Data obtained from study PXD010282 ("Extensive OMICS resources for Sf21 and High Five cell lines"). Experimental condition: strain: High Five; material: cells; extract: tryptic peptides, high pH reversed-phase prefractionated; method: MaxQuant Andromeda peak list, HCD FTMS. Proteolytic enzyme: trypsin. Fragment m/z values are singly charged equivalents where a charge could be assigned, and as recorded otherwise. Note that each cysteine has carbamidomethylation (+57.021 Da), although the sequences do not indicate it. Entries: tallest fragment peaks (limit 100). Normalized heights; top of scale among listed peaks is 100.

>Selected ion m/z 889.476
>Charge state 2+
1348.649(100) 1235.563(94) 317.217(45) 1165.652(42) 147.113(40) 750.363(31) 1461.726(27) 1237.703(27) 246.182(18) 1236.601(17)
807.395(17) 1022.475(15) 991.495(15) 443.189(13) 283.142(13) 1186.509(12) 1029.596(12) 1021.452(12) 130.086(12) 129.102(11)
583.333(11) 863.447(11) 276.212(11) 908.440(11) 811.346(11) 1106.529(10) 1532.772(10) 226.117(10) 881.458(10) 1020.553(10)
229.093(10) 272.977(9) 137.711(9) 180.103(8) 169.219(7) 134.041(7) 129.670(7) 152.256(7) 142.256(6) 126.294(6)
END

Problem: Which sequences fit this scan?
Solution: VDNNVAHLQDELIAVK
Certainty: 99%

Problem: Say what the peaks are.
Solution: 147.113 (y1); 246.182 (y2); 317.217 (y3); 1165.652 (y10); 583.333 (y10 2+); 443.189 (b4); 750.363 (b7); 863.447 (b8); 991.495 (b9); 1106.529 (b10); 1235.563 (b11); 1348.649 (b12); 1461.726 (b13); 1532.772 (b14); 129.102 (y1-H2O); 130.086 (y1-NH3); 229.093 (int(NN))

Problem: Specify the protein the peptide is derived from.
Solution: Ecotropic viral integration site 5 ortholog isoform X1 (LOC118262603, A0A9R0EF62, Spodoptera frugiperda), residues 556 to 571 (other genes whose proteins hold it: 2).

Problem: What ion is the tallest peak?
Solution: Identity of m/z 1348.649: b12 - the first 12 residues (VDNNVAHLQDEL), charge 1+.

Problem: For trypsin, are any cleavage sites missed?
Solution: None.

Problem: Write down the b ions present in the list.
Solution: b4, b7, b8, b9, b10, b11, b12, b13 and b14.